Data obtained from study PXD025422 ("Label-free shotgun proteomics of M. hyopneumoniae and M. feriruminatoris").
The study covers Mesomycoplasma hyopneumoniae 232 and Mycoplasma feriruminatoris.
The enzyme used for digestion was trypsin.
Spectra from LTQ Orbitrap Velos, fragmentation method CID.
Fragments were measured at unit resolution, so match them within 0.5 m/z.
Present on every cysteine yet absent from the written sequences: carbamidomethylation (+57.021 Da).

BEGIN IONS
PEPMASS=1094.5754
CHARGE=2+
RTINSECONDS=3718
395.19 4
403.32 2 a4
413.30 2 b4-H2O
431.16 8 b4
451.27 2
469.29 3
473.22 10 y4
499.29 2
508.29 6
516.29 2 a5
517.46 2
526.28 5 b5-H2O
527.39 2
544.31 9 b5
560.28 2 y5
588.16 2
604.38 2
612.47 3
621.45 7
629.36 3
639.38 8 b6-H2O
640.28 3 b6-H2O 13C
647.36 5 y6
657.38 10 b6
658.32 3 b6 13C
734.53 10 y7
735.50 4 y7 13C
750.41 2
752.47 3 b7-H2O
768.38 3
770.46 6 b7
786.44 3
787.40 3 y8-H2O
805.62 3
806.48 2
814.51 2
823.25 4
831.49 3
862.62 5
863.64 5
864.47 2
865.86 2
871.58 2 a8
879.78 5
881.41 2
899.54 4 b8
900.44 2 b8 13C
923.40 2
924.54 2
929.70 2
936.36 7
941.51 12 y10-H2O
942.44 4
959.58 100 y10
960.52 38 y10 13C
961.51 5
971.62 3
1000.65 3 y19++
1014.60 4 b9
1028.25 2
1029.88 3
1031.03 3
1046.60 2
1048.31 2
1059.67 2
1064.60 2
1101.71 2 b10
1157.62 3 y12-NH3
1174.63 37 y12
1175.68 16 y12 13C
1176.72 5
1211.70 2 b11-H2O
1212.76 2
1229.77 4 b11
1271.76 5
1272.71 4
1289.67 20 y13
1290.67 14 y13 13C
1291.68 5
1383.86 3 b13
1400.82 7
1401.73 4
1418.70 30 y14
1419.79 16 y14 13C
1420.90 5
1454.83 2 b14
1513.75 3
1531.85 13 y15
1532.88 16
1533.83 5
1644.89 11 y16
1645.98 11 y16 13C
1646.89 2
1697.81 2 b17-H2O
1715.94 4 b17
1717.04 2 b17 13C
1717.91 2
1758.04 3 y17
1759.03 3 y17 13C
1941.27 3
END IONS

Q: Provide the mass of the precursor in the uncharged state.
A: (m/z − 1.00728) × 2 = 2187.136 Da.

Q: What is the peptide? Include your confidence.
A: STEIILLEDSKPGASSSPQTK
ID confidence: 99%
Could also be: none found

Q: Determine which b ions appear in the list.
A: b4, b5, b6, b7, b8, b9, b10, b11, b13, b14 and b17.